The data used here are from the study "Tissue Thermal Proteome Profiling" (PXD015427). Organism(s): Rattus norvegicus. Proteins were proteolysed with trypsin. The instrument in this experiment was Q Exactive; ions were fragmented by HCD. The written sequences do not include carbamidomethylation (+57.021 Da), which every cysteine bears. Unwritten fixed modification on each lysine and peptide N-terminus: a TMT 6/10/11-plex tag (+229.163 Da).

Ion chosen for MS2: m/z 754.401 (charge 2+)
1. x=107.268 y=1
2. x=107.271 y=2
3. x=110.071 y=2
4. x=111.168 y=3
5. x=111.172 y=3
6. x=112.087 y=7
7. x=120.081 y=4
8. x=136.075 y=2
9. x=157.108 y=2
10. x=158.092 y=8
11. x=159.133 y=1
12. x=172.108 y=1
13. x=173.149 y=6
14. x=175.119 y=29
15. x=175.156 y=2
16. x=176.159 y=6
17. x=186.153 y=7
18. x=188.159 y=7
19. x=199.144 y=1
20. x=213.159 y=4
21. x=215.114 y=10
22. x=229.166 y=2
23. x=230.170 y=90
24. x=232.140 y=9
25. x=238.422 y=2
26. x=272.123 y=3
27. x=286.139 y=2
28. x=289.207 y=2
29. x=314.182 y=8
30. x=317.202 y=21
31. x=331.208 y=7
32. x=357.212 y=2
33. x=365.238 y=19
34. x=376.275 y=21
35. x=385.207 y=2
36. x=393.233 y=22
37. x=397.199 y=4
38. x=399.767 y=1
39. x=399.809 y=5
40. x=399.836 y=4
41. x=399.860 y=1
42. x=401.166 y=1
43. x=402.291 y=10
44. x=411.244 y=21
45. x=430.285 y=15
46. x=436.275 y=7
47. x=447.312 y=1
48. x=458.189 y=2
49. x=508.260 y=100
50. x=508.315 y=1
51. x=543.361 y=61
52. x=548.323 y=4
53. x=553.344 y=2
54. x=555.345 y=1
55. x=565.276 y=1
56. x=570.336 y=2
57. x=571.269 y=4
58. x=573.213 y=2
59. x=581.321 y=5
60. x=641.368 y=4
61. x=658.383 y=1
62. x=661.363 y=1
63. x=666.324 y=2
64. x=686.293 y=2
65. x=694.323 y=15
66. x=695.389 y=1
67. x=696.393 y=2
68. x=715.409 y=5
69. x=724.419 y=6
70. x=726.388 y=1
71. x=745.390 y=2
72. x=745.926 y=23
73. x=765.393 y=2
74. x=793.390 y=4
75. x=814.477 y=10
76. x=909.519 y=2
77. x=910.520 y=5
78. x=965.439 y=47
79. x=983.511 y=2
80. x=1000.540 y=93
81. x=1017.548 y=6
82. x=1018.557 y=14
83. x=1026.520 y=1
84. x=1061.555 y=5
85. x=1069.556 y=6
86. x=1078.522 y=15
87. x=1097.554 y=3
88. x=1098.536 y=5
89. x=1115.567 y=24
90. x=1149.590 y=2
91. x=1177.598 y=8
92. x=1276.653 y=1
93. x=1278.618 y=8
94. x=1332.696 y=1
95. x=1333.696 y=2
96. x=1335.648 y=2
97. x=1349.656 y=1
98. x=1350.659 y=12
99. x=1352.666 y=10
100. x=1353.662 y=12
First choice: YN(+0.98)GEVGDIVVGR
ID confidence: 0.99
Not ruled out: none found
Elemental formula: C63[13C]4H107N16[15N]O22
Calculated mass: 1506.7881 Da
Share of listed intensity explained: 67%
Bond coverage: 11 of 11
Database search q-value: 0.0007
Protein match: Exosome complex component RRP4 (Exosc2, A6JU28)
Residues: 76-87
Precursor neutral mass: 1506.787 Da
Residues the ladder does not order: none
Annotated peaks: Imm-R-NH3 at 112.09, Imm-Y at 136.08, y1-H2O at 157.11, y1-NH3 at 158.09, y1 at 175.12, int(VV) at 199.14, int(IV) at 213.16, y2-NH3 at 215.11, cleaved tag at 230.17, y2 at 232.14, int(VGD) at 272.12, int(GEV) at 286.14, y3-NH3 at 314.18, y3 at 331.21, a1 at 365.24, int(VGDI) at 385.21, b1 at 393.23, int(N(+0.98)GEV) at 401.17, b2 at 508.26, y5 at 543.36, b3 at 565.28, y6 at 658.38, a4 at 666.32, b4 at 694.32, y7 at 715.41, parent-H2O++ at 745.39, a5 at 765.39, b5 at 793.39, y8 at 814.48, b7 at 965.44, y10-NH3 at 983.51, y10 at 1000.54, b8 at 1078.52, y11-H2O at 1097.55, y11-NH3 at 1098.54, y11 at 1115.57, a9 at 1149.59, b9 at 1177.60, b10 at 1276.65